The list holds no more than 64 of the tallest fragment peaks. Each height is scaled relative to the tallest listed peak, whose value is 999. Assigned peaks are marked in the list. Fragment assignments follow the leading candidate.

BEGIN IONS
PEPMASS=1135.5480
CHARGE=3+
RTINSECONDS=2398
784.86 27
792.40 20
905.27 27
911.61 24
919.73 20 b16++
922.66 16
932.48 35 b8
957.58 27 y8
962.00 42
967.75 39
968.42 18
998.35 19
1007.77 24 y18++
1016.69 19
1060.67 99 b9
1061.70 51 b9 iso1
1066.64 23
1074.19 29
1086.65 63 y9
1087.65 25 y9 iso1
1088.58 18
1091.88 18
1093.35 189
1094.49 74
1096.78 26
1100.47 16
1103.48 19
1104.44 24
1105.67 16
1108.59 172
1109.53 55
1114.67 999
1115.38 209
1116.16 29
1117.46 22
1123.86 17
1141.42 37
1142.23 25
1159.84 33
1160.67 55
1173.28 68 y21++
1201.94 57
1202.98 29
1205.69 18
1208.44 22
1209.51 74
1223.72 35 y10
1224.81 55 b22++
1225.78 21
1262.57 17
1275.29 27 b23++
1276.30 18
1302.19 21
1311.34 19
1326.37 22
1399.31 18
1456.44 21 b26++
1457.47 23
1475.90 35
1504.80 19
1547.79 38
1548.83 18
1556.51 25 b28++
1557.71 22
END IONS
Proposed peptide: FRAPEALFQPSFLGM(ox)ESSGIHETTFNSIM(ox)K
Certainty: 90%
Alternatives: none in contention
Mods: oxidation on M15 and oxidation on M29; Molecular formula: C152H230N38O47S2; Monoisotopic mass: 3403.6217 Da; Precursor error: +0.1 ppm; Share of listed intensity explained: 17%; Bond coverage: 10 of 29

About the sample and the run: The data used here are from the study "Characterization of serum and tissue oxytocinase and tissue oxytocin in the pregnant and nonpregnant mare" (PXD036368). Source species: Equus caballus. The digestion used trypsin. MS used: Orbitrap Fusion. Fragment tolerance: 0.5 m/z.